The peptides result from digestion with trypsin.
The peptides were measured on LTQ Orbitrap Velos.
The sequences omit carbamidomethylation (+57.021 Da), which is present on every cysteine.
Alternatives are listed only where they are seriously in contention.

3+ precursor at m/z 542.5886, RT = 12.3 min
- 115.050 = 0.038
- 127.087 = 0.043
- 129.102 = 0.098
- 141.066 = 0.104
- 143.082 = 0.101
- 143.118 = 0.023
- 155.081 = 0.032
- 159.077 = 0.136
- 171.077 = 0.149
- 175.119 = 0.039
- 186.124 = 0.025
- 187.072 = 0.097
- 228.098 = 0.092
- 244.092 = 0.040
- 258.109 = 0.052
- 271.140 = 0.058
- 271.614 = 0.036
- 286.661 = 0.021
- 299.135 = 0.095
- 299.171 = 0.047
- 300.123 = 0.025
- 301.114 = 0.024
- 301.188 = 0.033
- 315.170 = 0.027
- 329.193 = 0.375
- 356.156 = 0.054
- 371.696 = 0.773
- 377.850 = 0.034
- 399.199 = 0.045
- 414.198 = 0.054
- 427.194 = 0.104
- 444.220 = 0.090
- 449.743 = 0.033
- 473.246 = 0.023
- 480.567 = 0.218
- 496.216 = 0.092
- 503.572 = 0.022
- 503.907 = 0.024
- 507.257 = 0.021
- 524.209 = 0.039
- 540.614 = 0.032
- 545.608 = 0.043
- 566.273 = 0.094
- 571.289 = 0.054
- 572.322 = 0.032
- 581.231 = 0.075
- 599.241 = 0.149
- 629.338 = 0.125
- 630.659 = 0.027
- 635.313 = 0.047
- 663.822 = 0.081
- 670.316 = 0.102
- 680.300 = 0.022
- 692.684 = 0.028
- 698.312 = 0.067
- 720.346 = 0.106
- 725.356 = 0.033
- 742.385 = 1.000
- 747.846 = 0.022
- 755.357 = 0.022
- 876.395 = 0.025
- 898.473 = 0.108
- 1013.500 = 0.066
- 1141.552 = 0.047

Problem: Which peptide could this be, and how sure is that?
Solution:
1. GEP[Oxidation]GGAGADGVP[Oxidation]GKDGPR, fairly confident

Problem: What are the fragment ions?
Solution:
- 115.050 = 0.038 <internal-GG>
- 127.087 = 0.043 <internal-GP-CO>
- 129.102 = 0.098 <unassigned>
- 141.066 = 0.104 <unassigned>
- 143.082 = 0.101 <internal-P[Oxidation]G-CO>
- 143.118 = 0.023 <unassigned>
- 155.081 = 0.032 <internal-GP>
- 159.077 = 0.136 <a2>
- 171.077 = 0.149 <internal-P[Oxidation]G>
- 175.119 = 0.039 <y1>
- 186.124 = 0.025 <internal-GK>
- 187.072 = 0.097 <b2>
- 228.098 = 0.092 <internal-P[Oxidation]GG>
- 244.092 = 0.040 <internal-GAD>
- 258.109 = 0.052 <unassigned>
- 271.140 = 0.058 <unassigned>
- 271.614 = 0.036 <unassigned>
- 286.661 = 0.021 <y5(2+)>
- 299.135 = 0.095 <internal-P[Oxidation]GGA>
- 299.171 = 0.047 <internal-P[Oxidation]GK>
- 300.123 = 0.025 <b3>
- 301.114 = 0.024 <internal-GADG>
- 301.188 = 0.033 <unassigned>
- 315.170 = 0.027 <y6(2+)>
- 329.193 = 0.375 <y3>
- 356.156 = 0.054 <internal-P[Oxidation]GGAG>
- 371.696 = 0.773 <y7(2+)>
- 377.850 = 0.034 <unassigned>
- 399.199 = 0.045 <unassigned>
- 414.198 = 0.054 <internal-P[Oxidation]GKD>
- 427.194 = 0.104 <y4-NH3>
- 444.220 = 0.090 <y4>
- 449.743 = 0.033 <y9(2+)>
- 473.246 = 0.023 <unassigned>
- 480.567 = 0.218 <y16(3+)>
- 496.216 = 0.092 <unassigned>
- 503.572 = 0.022 <unassigned>
- 503.907 = 0.024 <unassigned>
- 507.257 = 0.021 <y10(2+)>
- 524.209 = 0.039 <b7-H2O>
- 540.614 = 0.032 <unassigned>
- 545.608 = 0.043 <unassigned>
- 566.273 = 0.094 <unassigned>
- 571.289 = 0.054 <y12(2+)>
- 572.322 = 0.032 <y5>
- 581.231 = 0.075 <unassigned>
- 599.241 = 0.149 <unassigned>
- 629.338 = 0.125 <y6>
- 630.659 = 0.027 <unassigned>
- 635.313 = 0.047 <y14(2+)>
- 663.822 = 0.081 <y15(2+)>
- 670.316 = 0.102 <unassigned>
- 680.300 = 0.022 <unassigned>
- 692.684 = 0.028 <unassigned>
- 698.312 = 0.067 <unassigned>
- 720.346 = 0.106 <y16(2+)>
- 725.356 = 0.033 <y7-NH3>
- 742.385 = 1.000 <y7>
- 747.846 = 0.022 <unassigned>
- 755.357 = 0.022 <unassigned>
- 876.395 = 0.025 <unassigned>
- 898.473 = 0.108 <y9>
- 1013.500 = 0.066 <y10>
- 1141.552 = 0.047 <y12>